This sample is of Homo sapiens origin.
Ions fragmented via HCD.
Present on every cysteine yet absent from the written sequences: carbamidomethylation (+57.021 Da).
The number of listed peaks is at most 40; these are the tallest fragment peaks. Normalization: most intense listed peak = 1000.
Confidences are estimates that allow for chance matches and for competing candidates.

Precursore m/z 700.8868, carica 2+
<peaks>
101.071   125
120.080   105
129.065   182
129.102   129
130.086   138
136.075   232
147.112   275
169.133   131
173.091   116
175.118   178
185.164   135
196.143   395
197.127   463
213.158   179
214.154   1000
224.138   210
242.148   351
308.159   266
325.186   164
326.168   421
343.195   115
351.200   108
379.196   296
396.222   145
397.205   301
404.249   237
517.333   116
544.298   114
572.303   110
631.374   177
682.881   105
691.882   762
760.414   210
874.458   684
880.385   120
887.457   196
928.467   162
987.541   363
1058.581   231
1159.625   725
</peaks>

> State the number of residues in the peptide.
Its length is 13 residues.

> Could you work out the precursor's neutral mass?
1399.759 Da, from (m/z − 1.00728) × 2.

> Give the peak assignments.
147.11: y1; 404.25: y4; 517.33: y5; 631.37: y6; 760.41: y7; 874.46: y8; 987.54: y9; 1058.58: y10; 1159.63: y11; 242.15: b2; 343.20: b3; 129.10: y1-18; 130.09: y1-17; 224.14: b2-18; 325.19: b3-18; 326.17: b3-17; 396.22: b4-18; 397.21: b4-17; 101.07: a1; 214.15: a2; 691.88: parent-18^2; 173.09: internal-TA

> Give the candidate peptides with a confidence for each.
QITALNENLGTVK
Probability correct: 99%

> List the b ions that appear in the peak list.
b2 and b3.

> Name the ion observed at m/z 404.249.
The peak at m/z 404.249 is y4: the last 4 residues (GTVK), charge 1+.

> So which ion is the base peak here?
That's a2 at m/z 214.154, in other words the first 2 residues (QI), charge 1+, minus CO.